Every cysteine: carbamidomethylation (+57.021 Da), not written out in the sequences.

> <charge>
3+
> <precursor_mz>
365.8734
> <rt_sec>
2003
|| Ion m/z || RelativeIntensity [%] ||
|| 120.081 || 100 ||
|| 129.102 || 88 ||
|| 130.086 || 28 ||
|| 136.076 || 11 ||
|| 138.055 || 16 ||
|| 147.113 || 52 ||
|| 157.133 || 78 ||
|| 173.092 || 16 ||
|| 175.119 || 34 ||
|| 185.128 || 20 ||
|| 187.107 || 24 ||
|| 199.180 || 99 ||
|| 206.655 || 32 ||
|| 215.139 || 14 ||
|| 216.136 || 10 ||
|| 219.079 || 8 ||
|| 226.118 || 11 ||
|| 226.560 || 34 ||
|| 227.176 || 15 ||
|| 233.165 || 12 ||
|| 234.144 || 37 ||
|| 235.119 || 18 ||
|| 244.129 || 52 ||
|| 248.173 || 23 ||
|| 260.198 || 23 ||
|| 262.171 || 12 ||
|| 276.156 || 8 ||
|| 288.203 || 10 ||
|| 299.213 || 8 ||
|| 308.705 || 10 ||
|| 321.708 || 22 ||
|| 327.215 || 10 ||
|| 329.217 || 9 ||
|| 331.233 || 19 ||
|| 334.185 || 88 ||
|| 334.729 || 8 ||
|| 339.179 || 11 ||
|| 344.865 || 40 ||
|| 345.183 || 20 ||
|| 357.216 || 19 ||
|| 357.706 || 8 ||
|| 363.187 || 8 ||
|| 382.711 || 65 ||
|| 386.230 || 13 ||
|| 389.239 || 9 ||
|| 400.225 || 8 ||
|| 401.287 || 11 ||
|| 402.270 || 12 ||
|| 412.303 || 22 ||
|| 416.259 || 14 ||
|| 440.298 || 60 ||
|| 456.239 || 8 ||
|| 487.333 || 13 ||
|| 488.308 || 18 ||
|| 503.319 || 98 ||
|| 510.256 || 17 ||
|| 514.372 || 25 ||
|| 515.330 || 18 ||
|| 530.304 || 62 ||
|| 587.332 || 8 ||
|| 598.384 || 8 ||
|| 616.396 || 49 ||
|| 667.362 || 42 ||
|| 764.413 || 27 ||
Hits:
1. ALFPHNQLR (0.99)
Modified residues: none
Elemental formula: C50H78N16O12
Monoisotopic mass: 1094.5985 Da
Precursor error: -0.1 ppm
Intensity explained: 31%
From protein: DUF1015 domain-containing protein (Ferpe_0324, H9UAC2)
Location: 242-250
Observed mass: 1094.598 Da
Peptide ends: one end was not made by the enzyme
Residues whose order the peaks leave open: A1-L2
Fragment ions: 120.08 immonium F, 157.13 a2, 175.12 y1, 185.13 b2, 288.20 y2, 334.19 y5^2, 382.71 y6^2, 416.26 y3, 456.24 y7^2, 530.30 y4, 667.36 y5, 764.41 y6

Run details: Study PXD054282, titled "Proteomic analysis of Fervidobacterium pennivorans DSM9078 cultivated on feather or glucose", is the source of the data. The origin of the sample is Fervidobacterium pennivorans DSM 9078. The sample: strain: DSM 9078; genome: CP003260. Protease: trypsin. Acquisition instrument: Orbitrap Exploris 480.